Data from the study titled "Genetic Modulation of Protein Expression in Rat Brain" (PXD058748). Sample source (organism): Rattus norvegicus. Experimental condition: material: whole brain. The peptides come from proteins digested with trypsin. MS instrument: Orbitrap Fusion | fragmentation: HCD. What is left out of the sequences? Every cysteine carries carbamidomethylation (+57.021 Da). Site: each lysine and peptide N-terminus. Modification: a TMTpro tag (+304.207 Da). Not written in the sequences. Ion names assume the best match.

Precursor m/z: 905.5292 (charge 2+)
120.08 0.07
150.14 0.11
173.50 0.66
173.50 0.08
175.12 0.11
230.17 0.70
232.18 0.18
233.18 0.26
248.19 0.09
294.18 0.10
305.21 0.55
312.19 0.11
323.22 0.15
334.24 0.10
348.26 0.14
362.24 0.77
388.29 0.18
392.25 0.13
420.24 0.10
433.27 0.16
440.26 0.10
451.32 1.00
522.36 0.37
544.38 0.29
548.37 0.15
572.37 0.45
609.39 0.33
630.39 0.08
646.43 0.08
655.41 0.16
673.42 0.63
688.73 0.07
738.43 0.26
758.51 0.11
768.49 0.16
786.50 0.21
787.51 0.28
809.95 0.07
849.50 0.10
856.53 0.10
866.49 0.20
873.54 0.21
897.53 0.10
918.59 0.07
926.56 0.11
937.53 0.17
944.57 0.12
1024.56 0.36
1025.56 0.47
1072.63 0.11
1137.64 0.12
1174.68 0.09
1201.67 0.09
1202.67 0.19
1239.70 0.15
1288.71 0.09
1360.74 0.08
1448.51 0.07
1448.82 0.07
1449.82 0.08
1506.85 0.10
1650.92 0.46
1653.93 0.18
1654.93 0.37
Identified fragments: 451.32 y1, 362.24 b1, 673.42 b4, 305.21 cleaved tag, 572.37 b3, 522.36 y2, 1024.56 y7, 609.39 y3, 544.38 a3, 738.43 y4, 786.50 b5, 873.54 b6, 866.49 y5, 937.53 y6, 768.49 b5-H2O, 655.41 b4-H2O, 944.57 b7, 1137.64 y8, 758.51 a5, 312.19 int PLT, 1072.63 b8, 926.56 b7-H2O, 294.18 int PLT-H2O, 334.24 a1, 1201.67 b9, 1288.71 b10, 1449.82 y11 M+1, 1448.82 y11
Peptide: GPLTISAQESAK - 0.99
Calculated monoisotopic mass: 1809.0493 Da
Intensity explained: 53%
Bonds covered: 10 of 11
Source protein: Intersectin-1 (Itsn1, Q9WVE9)
Taxon: Rattus norvegicus
Measured neutral mass: 1809.044 Da